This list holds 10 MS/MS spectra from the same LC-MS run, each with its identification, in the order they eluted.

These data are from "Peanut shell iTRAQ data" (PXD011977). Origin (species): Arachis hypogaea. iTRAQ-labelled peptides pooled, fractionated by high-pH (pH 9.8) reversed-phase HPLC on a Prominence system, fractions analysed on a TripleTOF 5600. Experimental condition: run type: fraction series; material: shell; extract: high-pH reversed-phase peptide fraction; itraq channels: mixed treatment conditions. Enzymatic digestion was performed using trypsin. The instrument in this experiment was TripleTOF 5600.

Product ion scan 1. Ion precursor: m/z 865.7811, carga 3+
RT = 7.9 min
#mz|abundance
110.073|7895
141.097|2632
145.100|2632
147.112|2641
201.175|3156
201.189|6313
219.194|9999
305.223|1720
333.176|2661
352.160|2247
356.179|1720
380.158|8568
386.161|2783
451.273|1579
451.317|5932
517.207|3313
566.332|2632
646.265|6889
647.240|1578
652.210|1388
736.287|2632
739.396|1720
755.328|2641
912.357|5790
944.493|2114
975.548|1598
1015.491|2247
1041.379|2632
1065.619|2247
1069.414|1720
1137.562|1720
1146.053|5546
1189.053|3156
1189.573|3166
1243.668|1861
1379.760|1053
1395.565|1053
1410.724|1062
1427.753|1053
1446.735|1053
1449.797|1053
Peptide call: (+42.01)-AEHHEHEEGK(+304.21)GESLLDK(+304.21) [highly likely]
Mods: acetylation on the N-terminus, an iTRAQ 8-plex tag on K10 and an iTRAQ 8-plex tag on K17
Fragment assignments:
- b3, 380.158
- imm(H), 110.073
- b5, 646.265
- y1, 451.317
- b7, 912.357
- b4, 517.207
- a3, 352.160
- b15^2, 1015.491
- y7, 1065.619
- y14^3, 739.396
- y12^2, 975.548

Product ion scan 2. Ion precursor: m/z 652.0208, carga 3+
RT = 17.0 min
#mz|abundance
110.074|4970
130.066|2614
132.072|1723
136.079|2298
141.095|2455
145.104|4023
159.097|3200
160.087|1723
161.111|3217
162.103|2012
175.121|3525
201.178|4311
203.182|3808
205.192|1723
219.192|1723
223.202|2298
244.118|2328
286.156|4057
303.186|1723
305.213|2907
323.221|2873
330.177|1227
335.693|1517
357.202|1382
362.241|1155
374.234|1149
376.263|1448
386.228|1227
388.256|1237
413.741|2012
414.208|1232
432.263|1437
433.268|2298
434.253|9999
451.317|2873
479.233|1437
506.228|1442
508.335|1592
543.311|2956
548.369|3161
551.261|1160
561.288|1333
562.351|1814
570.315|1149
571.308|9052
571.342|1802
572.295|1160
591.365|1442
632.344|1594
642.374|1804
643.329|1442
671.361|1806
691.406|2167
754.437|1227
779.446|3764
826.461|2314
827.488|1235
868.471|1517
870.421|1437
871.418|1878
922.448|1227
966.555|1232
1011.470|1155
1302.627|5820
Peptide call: (+304.21)-EHVVGWYSSGPK(+304.21) [almost certain]
Mods: an iTRAQ 8-plex tag on the N-terminus and an iTRAQ 8-plex tag on K12
Fragment assignments:
- b1, 434.253
- b2, 571.308
- imm(H), 110.074
- b2^2, 286.156
- y5, 779.446
- y2, 548.369
- a2, 543.311
- tag ion, 305.213
- y1, 451.317
- b5, 826.461
- b5^2, 413.741
- a3, 642.374
- b3^2, 335.693

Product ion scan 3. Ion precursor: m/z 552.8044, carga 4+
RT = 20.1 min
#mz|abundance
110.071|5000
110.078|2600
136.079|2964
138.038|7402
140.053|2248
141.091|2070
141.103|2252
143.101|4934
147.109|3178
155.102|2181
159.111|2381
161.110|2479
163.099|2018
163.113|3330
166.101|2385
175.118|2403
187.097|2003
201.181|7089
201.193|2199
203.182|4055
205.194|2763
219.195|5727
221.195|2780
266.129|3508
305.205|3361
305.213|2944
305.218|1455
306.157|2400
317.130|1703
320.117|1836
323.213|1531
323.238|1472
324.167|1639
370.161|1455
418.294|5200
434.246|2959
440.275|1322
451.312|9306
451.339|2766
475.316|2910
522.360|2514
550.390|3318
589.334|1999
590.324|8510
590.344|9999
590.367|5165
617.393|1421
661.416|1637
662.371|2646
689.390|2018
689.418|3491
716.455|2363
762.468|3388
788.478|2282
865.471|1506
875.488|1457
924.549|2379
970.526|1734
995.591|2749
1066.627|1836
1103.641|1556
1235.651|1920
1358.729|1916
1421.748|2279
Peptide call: (+304.21)-AALGVHAAAYEAAADAK(+304.21) [almost certain]
Mods: an iTRAQ 8-plex tag on the N-terminus and an iTRAQ 8-plex tag on K17
Fragment assignments:
- y1, 451.312
- imm(H), 110.071
- tag ion, 305.213
- b8, 995.591
- y2, 522.360
- b7, 924.549
- b5, 716.455
- b11, 1358.729
- b9, 1066.627
- b4, 617.393

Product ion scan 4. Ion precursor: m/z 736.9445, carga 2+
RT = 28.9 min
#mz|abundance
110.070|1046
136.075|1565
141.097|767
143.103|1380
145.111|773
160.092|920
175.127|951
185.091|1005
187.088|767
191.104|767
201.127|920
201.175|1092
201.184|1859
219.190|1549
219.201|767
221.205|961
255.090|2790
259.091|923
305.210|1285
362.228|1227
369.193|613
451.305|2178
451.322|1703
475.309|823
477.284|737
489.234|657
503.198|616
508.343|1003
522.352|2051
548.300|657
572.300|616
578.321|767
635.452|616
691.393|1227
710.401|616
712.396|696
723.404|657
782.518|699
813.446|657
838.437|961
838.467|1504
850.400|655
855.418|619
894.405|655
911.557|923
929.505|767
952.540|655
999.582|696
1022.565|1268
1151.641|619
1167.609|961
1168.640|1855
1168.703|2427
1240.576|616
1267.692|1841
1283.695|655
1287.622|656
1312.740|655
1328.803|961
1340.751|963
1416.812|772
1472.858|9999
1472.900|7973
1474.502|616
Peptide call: (+304.21)-GLSEFIAK(+304.21) [highly likely]
Mods: an iTRAQ 8-plex tag on the N-terminus and an iTRAQ 8-plex tag on K8
Fragment assignments:
- precursor, 1472.900
- y2, 522.352
- y1, 451.322
- b5, 838.467
- b7, 1022.565
- b1, 362.228
- b4, 691.393
- y5, 911.557
- b2, 475.309
- y4, 782.518
- y3, 635.452

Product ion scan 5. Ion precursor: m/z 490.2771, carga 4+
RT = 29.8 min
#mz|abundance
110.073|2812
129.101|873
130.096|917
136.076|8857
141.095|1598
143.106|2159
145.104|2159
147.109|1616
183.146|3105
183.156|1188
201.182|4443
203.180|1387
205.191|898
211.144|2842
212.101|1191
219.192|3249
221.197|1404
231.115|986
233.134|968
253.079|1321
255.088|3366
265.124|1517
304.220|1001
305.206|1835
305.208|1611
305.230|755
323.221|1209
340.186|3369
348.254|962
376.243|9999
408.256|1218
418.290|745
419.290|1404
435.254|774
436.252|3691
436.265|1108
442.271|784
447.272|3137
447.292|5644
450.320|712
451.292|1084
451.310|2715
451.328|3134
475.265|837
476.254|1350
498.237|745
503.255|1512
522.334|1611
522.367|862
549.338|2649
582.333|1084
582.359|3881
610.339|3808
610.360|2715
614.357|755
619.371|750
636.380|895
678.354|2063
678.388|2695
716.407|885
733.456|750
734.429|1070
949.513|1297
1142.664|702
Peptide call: (+304.21)-AAYPIEYIPNAK(+304.21) [almost certain]
Mods: an iTRAQ 8-plex tag on the N-terminus and an iTRAQ 8-plex tag on K12
Fragment assignments:
- b1, 376.243
- imm(Y), 136.076
- b2, 447.292
- a3, 582.359
- internal PIE, 340.186
- y1, 451.310
- b3, 610.360
- tag ion, 305.208
- a2, 419.290
- b6, 949.513
- a1, 348.254
- y3-NH3, 619.371
- y4, 733.456

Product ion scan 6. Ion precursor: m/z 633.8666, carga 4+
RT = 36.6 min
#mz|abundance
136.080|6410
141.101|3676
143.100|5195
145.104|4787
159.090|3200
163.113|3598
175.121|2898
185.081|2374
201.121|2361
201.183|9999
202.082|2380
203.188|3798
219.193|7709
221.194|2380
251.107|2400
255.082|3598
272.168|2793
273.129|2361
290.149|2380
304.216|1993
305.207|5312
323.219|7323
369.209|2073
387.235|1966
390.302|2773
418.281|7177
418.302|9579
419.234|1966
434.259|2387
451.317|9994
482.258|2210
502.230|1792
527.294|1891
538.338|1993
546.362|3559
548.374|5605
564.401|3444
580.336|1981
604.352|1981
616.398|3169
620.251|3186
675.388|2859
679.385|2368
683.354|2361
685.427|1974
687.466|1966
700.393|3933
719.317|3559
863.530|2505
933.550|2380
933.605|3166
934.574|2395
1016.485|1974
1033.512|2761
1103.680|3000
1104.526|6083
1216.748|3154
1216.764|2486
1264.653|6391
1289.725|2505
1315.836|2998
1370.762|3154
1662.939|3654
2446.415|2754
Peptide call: (+304.21)-LQEENDAIVLAVGATK(+304.21)PR [almost certain]
Mods: an iTRAQ 8-plex tag on the N-terminus and an iTRAQ 8-plex tag on K16
Fragment assignments:
- b1, 418.302
- b7, 1104.526
- b2, 546.362
- y8, 1103.680
- y10, 1315.836
- y1, 175.121
- b3, 675.388
- y2, 272.168
- a1, 390.302
- b6, 1033.512
- y9, 1216.764
- b6-NH3, 1016.485

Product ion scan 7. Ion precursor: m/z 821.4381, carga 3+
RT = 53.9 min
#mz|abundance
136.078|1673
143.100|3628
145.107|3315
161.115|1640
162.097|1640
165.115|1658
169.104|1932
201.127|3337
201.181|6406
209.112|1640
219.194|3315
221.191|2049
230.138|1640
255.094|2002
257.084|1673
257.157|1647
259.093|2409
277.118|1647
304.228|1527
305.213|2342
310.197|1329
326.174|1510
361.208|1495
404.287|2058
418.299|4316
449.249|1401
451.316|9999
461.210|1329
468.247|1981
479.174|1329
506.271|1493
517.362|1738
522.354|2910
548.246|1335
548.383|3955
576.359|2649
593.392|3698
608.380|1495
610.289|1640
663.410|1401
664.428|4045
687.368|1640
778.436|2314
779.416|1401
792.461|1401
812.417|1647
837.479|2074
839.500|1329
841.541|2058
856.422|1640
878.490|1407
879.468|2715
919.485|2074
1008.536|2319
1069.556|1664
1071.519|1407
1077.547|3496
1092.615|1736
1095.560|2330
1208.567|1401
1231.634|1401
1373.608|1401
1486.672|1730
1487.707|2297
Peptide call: (+304.21)-LTGMATESFEDIAQAAAK(+304.21) [almost certain]
Mods: an iTRAQ 8-plex tag on the N-terminus and an iTRAQ 8-plex tag on K18
Protein match: Ribokinase (Ahy_B08g091990, A0A444Y2Z5)
Fragment assignments:
- y1, 451.316
- b1, 418.299
- y4, 664.428
- y3, 593.392
- b8-H2O, 1077.547
- y2, 522.354
- b3, 576.359
- tag ion, 305.213
- b8, 1095.560
- b7, 1008.536
- b5, 778.436
- internal SFED, 479.174

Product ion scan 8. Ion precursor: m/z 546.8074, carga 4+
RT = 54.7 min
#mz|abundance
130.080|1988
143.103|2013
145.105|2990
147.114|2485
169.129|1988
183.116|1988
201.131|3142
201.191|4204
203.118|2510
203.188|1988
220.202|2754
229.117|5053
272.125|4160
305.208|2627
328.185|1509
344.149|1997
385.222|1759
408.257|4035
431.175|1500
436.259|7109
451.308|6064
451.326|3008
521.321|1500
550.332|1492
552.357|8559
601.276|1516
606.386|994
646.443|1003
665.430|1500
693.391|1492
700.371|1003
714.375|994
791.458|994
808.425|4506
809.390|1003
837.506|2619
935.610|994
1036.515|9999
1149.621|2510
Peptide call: (+304.21)-MLGSDIDLVVGDITK(+304.21) [almost certain]
Mods: an iTRAQ 8-plex tag on the N-terminus and an iTRAQ 8-plex tag on K15
Protein match: NADH:ubiquinone oxidoreductase intermediate-associated protein 30 domain-containing protein (Ahy_B10g106561, A0A444XBU1)
Fragment assignments:
- b7, 1036.515
- y2, 552.357
- b1, 436.259
- b5, 808.425
- internal VGD, 272.125
- a1, 408.257
- y1, 451.326
- y5, 837.506
- b8, 1149.621
- internal DID, 344.149
- b4, 693.391

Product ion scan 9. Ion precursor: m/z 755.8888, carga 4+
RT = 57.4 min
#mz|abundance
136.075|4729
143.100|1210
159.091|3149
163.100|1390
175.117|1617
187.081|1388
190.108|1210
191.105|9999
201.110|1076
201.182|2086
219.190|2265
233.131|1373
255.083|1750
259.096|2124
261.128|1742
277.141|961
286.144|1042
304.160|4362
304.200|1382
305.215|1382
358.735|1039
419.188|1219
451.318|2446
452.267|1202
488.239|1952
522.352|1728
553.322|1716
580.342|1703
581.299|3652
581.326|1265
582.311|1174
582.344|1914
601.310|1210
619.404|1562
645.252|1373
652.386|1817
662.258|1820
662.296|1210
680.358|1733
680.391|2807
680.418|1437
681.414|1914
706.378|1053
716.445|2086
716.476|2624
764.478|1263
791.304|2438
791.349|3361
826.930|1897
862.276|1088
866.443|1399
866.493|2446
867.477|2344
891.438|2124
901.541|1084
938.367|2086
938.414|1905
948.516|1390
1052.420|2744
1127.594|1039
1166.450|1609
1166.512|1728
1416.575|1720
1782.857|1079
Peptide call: (+304.21)-FEVWPYLETYTEDAAHELAK(+304.21) [highly likely]
Mods: an iTRAQ 8-plex tag on the N-terminus and an iTRAQ 8-plex tag on K20
Fragment assignments:
- imm(Y), 136.075
- imm(W), 159.091
- b3, 680.391
- y1, 451.318
- y13^2, 891.438
- y12^2, 826.930
- a3, 652.386
- y2, 522.352
- a2, 553.322
- tag ion, 305.215
- b2, 581.326
- y4, 764.478
- y5, 901.541

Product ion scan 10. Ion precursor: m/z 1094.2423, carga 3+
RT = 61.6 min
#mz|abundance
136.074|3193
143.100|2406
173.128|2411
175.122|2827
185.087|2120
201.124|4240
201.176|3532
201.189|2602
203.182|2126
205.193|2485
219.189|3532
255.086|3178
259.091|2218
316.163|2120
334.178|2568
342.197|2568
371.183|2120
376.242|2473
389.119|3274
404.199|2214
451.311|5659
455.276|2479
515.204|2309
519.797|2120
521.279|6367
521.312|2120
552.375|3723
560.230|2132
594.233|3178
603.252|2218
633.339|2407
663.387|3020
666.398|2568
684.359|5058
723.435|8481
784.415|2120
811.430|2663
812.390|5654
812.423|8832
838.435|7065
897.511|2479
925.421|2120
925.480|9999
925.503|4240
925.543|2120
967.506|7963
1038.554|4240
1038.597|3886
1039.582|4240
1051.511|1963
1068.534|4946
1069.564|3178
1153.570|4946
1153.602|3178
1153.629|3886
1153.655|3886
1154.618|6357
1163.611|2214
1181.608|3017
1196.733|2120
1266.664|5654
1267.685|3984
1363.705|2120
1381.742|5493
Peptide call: (+304.21)-TDYQLIDISEDGFVSLLTENGNTK(+304.21) [highly likely]
Mods: an iTRAQ 8-plex tag on the N-terminus and an iTRAQ 8-plex tag on K24
Fragment assignments:
- b4, 812.423
- y4, 723.435
- b2, 521.279
- y1, 451.311
- b8, 1266.664
- b3, 684.359
- b5, 925.503
- b6, 1038.597
- y2, 552.375
- imm(Y), 136.074
- b7, 1153.602
- internal FVS, 334.178
- y3, 666.398
- y8-NH3, 1163.611
- a4, 784.415